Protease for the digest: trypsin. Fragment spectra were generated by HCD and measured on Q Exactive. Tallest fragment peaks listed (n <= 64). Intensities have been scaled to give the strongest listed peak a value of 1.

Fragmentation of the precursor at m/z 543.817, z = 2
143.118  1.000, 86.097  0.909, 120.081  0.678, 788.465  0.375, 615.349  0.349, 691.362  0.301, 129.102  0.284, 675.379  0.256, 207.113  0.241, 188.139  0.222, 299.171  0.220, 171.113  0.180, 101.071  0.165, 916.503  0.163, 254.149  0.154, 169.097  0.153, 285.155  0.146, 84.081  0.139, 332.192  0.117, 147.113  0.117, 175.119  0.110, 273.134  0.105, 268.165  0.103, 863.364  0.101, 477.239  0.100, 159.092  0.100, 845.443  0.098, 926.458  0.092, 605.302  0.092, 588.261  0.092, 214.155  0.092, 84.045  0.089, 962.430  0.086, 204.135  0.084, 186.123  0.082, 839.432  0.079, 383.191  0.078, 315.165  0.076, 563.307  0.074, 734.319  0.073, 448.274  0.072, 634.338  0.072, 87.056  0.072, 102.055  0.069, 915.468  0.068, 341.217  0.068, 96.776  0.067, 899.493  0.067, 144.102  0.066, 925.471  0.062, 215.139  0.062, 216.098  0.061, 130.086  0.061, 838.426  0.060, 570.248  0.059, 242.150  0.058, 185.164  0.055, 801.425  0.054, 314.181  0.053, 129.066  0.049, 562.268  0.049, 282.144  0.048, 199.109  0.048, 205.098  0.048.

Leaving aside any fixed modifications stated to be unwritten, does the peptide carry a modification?
Yes, carbamidomethylation on the N-terminus.

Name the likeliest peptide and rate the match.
{"(+57.02)-LQLGQTLTR": 0.85, "something unlisted": 0.15}

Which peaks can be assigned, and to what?
Q-NH3 immonium (84.045), L/I immonium (86.097), Q immonium (101.071), a1 (143.118), b1 (171.113), y1 (175.119), b2-NH3 (282.144), b2 (299.171), y6 (675.379), y7 (788.465), y8-NH3 (899.493)

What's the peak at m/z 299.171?
The ion observed at m/z 299.171 is b2. It represents the first 2 residues (LQ), charge 1+.

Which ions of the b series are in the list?
b1 and b2.